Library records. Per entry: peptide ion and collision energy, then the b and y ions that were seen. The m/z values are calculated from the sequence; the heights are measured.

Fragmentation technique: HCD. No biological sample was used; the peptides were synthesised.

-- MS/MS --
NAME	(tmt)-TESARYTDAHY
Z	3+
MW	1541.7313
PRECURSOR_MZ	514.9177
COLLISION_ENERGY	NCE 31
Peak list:
182.081 | 5 <y1>
319.140 | 6 <y2>
387.719 | 2 <b5 2+>
390.177 | 6 <y3>
460.260 | 2 <b2>
547.292 | 1 <b3>
577.288 | 100 <b8 2+>
612.807 | 76 <b9 2+>
681.336 | 12 <b10 2+>
769.315 | 1 <y6>
996.453 | 1 <y8>
1224.606 | 1 <b9>

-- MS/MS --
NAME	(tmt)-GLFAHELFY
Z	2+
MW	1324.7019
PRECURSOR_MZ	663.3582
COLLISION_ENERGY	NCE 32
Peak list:
329.150 | 4 <y2>
378.224 | 33 <b5 2+>
400.276 | 1 <b2>
442.745 | 100 <b6 2+>
499.287 | 35 <b7 2+>
547.344 | 4 <b3>
572.821 | 5 <b8 2+>
618.381 | 24 <b4>
755.440 | 5 <b5>
884.483 | 4 <b6>
997.567 | 1 <b7>

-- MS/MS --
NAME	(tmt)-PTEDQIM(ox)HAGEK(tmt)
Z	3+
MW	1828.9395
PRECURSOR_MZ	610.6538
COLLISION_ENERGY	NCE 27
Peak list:
376.276 | 17 <y1>
385.722 | 50 <y5 2+>
459.239 | 17 <y6 2+>
562.340 | 100 <y3>
579.811 | 17 <y8 2+>
599.292 | 50 <b8 2+>
633.377 | 67 <y4>
634.811 | 50 <b9 2+>
672.340 | 33 <b4>
770.436 | 17 <y5>
800.399 | 17 <b5>

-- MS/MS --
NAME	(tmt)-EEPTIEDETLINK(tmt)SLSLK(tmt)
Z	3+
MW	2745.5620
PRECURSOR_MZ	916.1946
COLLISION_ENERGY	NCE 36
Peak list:
359.213 | 50 <b1>
376.276 | 80 <y1>
488.255 | 100 <b2>
489.360 | 20 <y2>
567.387 | 20 <y6 2+>
576.392 | 40 <y3>
624.408 | 30 <y7 2+>
680.950 | 20 <y8 2+>
686.356 | 20 <b4>
689.476 | 20 <y4>
737.492 | 10 <y9 2+>
776.508 | 40 <y5>
788.016 | 10 <y10 2+>
799.440 | 30 <b5>
852.537 | 50 <y11 2+>
928.482 | 20 <b6>
974.572 | 20 <y13 2+>
986.038 | 20 <b13 2+>
1029.554 | 20 <b14 2+>
1031.114 | 10 <y14 2+>
1043.509 | 50 <b7>
1086.096 | 10 <b15 2+>
1130.164 | 90 <y16 2+>
1133.766 | 10 <y6>
1172.552 | 20 <b8>
1186.154 | 20 <b17 2+>
1194.686 | 20 <y17 2+>
1247.809 | 40 <y7>
1273.600 | 20 <b9>
1360.893 | 10 <y8>
1386.684 | 10 <b10>

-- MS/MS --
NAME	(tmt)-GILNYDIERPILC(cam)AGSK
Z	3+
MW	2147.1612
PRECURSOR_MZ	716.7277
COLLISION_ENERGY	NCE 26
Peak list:
147.113 | 50 <y1>
234.145 | 50 <y2>
287.192 | 12 <b1>
291.166 | 38 <y3>
362.203 | 25 <y4>
400.276 | 38 <b2>
501.282 | 12 <y9 2+>
513.360 | 38 <b3>
522.234 | 25 <y5>
622.345 | 75 <y11 2+>
627.403 | 50 <b4>
635.318 | 12 <y6>
652.364 | 50 <b9 2+>
700.890 | 25 <b10 2+>
757.432 | 62 <b11 2+>
790.466 | 12 <b5>
813.974 | 75 <b12 2+>
845.455 | 38 <y8>
893.990 | 62 <b13 2+>
905.493 | 100 <b6>
929.508 | 38 <b14 2+>
958.019 | 88 <b15 2+>
1001.556 | 62 <y9>
1018.577 | 12 <b7>
1147.620 | 12 <b8>

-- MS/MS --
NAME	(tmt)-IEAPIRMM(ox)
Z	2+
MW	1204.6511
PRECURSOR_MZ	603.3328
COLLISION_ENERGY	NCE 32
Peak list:
166.053 | 28 <y1>
297.094 | 20 <y2>
343.254 | 39 <b1>
453.195 | 1 <y3>
455.290 | 100 <b6 2+>
472.297 | 55 <b2>
520.810 | 70 <b7 2+>
543.334 | 80 <b3>
640.387 | 9 <b4>
663.332 | 18 <y5>
734.369 | 31 <y6>
753.471 | 39 <b5>
863.411 | 37 <y7>
1040.612 | 2 <b7>

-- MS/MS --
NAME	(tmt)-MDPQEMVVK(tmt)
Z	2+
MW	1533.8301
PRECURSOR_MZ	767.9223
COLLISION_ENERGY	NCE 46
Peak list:
361.211 | 30 <b1>
376.276 | 29 <y1>
475.344 | 18 <y2>
476.238 | 100 <b2>
573.290 | 3 <b3>
574.413 | 8 <y3>
701.349 | 11 <b4>
705.453 | 5 <y4>
830.392 | 22 <b5>
834.496 | 3 <y5>
961.432 | 7 <b6>
1059.607 | 3 <y7>

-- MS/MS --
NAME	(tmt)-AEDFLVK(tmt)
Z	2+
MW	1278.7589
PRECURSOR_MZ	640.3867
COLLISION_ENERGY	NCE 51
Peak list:
301.207 | 21 <b1>
376.276 | 24 <y1>
430.250 | 17 <b2>
475.344 | 10 <y2>
545.277 | 100 <b3>
588.428 | 2 <y3>
692.345 | 21 <b4>
735.497 | 2 <y4>
805.429 | 5 <b5>

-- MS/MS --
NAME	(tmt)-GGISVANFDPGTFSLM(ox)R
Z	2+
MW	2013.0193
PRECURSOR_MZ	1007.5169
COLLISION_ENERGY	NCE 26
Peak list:
175.119 | 7 <y1>
287.192 | 4 <b1>
344.213 | 7 <b2>
457.297 | 15 <b3>
544.329 | 18 <b4>
643.398 | 17 <b5>
714.435 | 13 <b6>
828.478 | 11 <b7>
924.461 | 40 <y8>
1090.573 | 100 <b9>
1345.695 | 1 <b12>
1371.636 | 1 <y12>

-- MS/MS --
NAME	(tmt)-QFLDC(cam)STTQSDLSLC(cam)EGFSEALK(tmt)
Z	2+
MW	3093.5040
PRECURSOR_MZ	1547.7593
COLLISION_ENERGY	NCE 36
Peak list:
358.229 | 49 <b1>
376.276 | 72 <y1>
489.360 | 21 <y2>
505.297 | 58 <b2>
560.397 | 48 <y3>
618.381 | 25 <b3>
689.440 | 21 <y4>
733.408 | 100 <b4>
776.472 | 24 <y5>
893.439 | 22 <b5>
923.540 | 25 <y6>
980.561 | 25 <y7>
1081.519 | 24 <b7>
1109.604 | 23 <y8>
1182.566 | 16 <b8>
1269.635 | 37 <y9>
1310.625 | 18 <b9>
1382.719 | 17 <y10>
1469.751 | 20 <y11>
1512.684 | 46 <b11>
1582.835 | 27 <y12>